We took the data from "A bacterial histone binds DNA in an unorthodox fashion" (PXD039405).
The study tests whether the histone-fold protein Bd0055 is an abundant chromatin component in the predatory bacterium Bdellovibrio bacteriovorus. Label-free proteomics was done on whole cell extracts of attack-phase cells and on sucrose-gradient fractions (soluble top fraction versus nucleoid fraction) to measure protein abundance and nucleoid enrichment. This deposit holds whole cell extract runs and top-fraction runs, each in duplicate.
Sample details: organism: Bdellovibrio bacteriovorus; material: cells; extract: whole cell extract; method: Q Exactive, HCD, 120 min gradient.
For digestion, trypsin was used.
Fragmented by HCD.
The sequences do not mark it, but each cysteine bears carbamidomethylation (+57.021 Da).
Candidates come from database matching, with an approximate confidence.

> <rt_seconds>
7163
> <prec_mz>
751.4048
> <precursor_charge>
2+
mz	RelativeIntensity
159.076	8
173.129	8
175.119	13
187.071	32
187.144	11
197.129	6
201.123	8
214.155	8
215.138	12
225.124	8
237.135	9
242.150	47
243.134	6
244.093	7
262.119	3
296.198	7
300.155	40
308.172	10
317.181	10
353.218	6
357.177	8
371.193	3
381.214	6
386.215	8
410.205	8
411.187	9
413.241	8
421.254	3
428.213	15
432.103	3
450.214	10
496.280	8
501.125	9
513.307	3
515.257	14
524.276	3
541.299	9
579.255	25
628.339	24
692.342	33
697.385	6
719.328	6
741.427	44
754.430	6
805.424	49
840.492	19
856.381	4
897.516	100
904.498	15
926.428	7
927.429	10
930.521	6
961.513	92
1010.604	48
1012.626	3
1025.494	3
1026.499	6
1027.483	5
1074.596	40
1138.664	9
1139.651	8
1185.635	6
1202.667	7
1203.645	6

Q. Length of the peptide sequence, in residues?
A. 13 residues long.

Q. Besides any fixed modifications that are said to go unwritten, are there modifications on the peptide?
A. Yes, it is modified: oxidation on M12.

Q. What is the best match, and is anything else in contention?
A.
1. GELQLGVLIEQM(ox)R - very strong

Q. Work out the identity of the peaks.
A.
159.076 a2
175.119 y1
187.071 b2
214.155 internal LQ-CO
215.138 internal EL-CO
225.124 internal EL-H2O
242.150 internal LQ
243.134 internal EL
300.155 b3
371.193 internal ELQ
386.215 y3-CH4SO
410.205 b4-H2O
411.187 b4-NH3
428.213 b4
450.214 y3
513.307 a5
515.257 y4-CH4SO
524.276 b5-NH3
541.299 b5
579.255 y4
628.339 y5-CH4SO
692.342 y5
697.385 b7
741.427 y6-CH4SO
805.424 y6
840.492 y7-CH4SO
897.516 y8-CH4SO
904.498 y7
961.513 y8
1010.604 y9-CH4SO
1074.596 y9
1138.664 y10-CH4SO
1185.635 y10-NH3
1202.667 y10

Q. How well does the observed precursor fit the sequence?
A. theoretical_mz=751.4058; error=-1.3 ppm.

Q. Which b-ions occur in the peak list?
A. b2, b3, b4, b5 and b7.